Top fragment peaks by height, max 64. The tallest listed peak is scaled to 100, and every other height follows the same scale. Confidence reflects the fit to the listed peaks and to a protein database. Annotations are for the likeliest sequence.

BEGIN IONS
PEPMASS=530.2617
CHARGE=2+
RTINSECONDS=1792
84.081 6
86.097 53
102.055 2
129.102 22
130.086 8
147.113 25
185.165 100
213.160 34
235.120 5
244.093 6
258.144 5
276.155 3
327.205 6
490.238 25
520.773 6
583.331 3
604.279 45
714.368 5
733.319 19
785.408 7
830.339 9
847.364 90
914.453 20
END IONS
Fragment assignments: 86.097 (immonium L/I), 102.055 (immonium E), 185.165 (a2), 213.160 (b2), 244.093 (internal NE), 327.205 (b3), 490.238 (y5), 604.279 (y6), 733.319 (y7), 830.339 (y8-NH3), 847.364 (y8)
Sequence: VLNENGGNSR - 0.90
Modifications: none | Calculated mass: 1058.5105 Da | Error: -1.5 ppm | Matched intensity: 77% | Protein's organism: Pseudomonas putida | Neutral mass: 1058.509 Da

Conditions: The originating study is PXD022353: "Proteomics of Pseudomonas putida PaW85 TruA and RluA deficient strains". The sample was prepared from Pseudomonas putida KT2440. Conditions of this sample: strain: PaW85 (KT2440 isogenic); material: whole cells; genotype: wild type; medium: M9 glucose + casamino acids; time: mid-log phase. The protease used was trypsin. Run on LTQ Orbitrap XL.